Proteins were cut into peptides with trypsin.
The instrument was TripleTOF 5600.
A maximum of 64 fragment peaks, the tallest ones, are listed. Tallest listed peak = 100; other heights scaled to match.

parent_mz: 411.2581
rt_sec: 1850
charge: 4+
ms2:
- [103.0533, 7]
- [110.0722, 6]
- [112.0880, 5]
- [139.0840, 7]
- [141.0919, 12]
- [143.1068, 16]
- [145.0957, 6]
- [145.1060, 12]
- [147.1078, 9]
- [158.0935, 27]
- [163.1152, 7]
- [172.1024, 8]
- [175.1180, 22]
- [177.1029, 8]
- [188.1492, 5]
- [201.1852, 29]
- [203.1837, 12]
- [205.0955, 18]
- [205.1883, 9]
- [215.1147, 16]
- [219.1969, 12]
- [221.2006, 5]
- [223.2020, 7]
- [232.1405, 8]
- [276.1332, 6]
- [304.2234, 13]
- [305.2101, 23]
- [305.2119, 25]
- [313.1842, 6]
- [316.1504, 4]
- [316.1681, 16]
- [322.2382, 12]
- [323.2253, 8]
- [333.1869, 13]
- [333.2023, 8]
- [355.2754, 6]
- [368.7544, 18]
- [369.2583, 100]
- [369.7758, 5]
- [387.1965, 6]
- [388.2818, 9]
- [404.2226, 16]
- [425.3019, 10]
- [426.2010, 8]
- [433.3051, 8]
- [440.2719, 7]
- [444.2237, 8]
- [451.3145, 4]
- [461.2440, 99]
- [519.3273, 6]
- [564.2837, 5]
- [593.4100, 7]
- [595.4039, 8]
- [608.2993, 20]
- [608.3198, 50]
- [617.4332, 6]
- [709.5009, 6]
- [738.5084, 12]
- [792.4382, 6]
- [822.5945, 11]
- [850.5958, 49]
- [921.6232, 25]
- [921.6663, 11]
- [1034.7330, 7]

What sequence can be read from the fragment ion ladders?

A precursor at m/z 411.2581 with charge 4+ means a neutral mass of 1641.003 Da.

Stepping through the y ions from the C-terminus, beginning from water plus a proton (19.018):
y1 175.1180: +156.1002 = R
y2 232.1405: +57.0225 = G
y3 333.1869: +101.0464 = T
y4 404.2226: +71.0357 = A
y5 461.2440: +57.0214 = G
y6 608.3198: +147.0758 = F
y8 792.4382: +184.1184 = a mass that would fit A + L/I
Delta (MH+ - last y): 849.57 = a mass that would fit K(+304.21) + L/I, after taking off the terminal +304.21

b ladder, starting at 1.007 for a proton, read from the N-terminus:
b2 850.5958: +849.5885 = a mass that would fit K(+304.21) + L/I, after taking off the terminal +304.21
b3 921.6232: +71.0274 = A

Between the cleavages of b 921.6232 and y 608.3198, by the precursor mass: 113.07 = L/I

These steps get as far as <gap 849.5885>ALFGATGR, leaving the gaps open. I and L are not distinguished.

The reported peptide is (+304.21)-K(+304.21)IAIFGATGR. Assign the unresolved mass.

- (+304.21)-K(+304.21)I: calculated 849.590, observed 849.5885
The peptide's calculated mass is 1641.019 Da.

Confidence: 0.99
Fragment matches: {"369.2583": "b(1)(2+)", "461.2440": "y(5)", "608.3198": "y(6)", "850.5958": "b(2)", "158.0935": "y(1)-NH3", "305.2119": "intact tag", "921.6232": "b(3)", "175.1180": "y(1)", "205.0955": "int FG", "215.1147": "y(2)-NH3", "404.2226": "y(4)", "333.1869": "y(3)", "822.5945": "a(2)", "232.1405": "y(2)", "177.1029": "int FG-CO", "444.2237": "y(5)-NH3", "1034.7330": "b(4)", "276.1332": "int FGA", "792.4382": "y(8)", "387.1965": "y(4)-NH3", "112.0880": "Imm-R-NH3"}